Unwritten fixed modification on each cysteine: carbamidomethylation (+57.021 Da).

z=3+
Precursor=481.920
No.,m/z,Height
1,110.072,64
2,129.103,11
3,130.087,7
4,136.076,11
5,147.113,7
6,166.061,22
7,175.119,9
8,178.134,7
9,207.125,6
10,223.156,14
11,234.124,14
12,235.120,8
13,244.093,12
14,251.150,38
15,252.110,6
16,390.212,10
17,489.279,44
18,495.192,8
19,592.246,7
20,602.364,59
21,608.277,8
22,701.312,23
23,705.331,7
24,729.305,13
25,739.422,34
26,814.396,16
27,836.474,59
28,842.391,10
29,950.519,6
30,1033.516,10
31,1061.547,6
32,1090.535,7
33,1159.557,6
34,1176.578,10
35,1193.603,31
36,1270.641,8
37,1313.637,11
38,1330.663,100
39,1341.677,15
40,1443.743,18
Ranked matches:
- LHNENPHLVNTR | secure
Mods: none; Molecular formula: C61H98N22O19; Intensity explained: 78%; Bond coverage: 9 of 11; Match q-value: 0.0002; Source protein: Syntaxin binding protein 1, putative (Tb09.160.0780, Q38FW1); Taxon: Trypanosoma brucei; Measured neutral mass: 1442.738 Da
What each peak is:
110.072  imm. H
175.119  y1
207.125  int. PH-CO
223.156  a2
235.120  int. PH
244.093  int. NE
251.150  b2
252.110  int. HN
390.212  y3
489.279  y4
495.192  int. HNEN
602.364  y5
608.277  b5
705.331  b6
739.422  y6
814.396  a7
836.474  y7
842.391  b7
950.519  y8
1061.547  y9-H2O
1176.578  y10-NH3
1193.603  y10
1313.637  y11-NH3
1330.663  y11
1443.743  precursor

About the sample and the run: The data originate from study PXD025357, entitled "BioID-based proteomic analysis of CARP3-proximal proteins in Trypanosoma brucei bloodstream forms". The origin of the sample is Trypanosoma brucei. Experimental condition: material: cells; time: bloodstream form. For digestion, trypsin was used. Acquisition was done on Q Exactive. Fragments with a clear isotope pattern were recalculated as singly charged ions.